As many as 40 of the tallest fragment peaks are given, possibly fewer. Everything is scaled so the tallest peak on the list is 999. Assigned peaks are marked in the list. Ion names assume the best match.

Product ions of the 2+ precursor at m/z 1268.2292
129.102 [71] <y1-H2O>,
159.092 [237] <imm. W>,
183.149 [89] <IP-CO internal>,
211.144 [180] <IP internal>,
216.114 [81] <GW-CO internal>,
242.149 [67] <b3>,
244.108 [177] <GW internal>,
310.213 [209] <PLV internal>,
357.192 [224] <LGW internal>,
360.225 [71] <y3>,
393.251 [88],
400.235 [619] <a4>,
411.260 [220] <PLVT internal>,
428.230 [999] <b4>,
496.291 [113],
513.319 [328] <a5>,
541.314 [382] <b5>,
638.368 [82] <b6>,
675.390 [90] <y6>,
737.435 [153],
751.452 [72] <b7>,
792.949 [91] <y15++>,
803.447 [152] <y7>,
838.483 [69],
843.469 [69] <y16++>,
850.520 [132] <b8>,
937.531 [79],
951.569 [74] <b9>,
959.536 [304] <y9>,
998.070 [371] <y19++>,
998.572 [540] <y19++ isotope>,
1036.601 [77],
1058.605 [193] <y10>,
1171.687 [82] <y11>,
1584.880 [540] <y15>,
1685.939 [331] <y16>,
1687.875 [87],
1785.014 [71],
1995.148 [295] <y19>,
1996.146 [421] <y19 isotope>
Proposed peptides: {"ALGWIPLVTPTSQIVGVQAMLNVK": "99%"}
Modified residues: none
Molecular formula: C117H195N29O31S
Calculated monoisotopic mass: 2534.4295 Da
Matched intensity: 91%
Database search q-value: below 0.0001
From protein: Methylmalonyl-CoA carboxytransferase (Amuc_2034, B2UP73)
Protein positions: 331-354
Organism: Akkermansia muciniphila
Measured neutral mass: 2534.444 Da
Order not shown by the fragments: A1-G3, P10-Q13, G16-V17, A19-L21, N22-K24

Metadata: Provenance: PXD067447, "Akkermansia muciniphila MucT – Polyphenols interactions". The sample originates from Akkermansia muciniphila ATCC BAA-835. Recorded for this sample: strain: MucT (ATCC BAA-835); material: cells; medium: basal medium; treatment: vehicle control; time: 21 h. The peptides result from digestion with trypsin. The mass spectrometer used was Orbitrap Exploris 480, with HCD as the fragmentation method.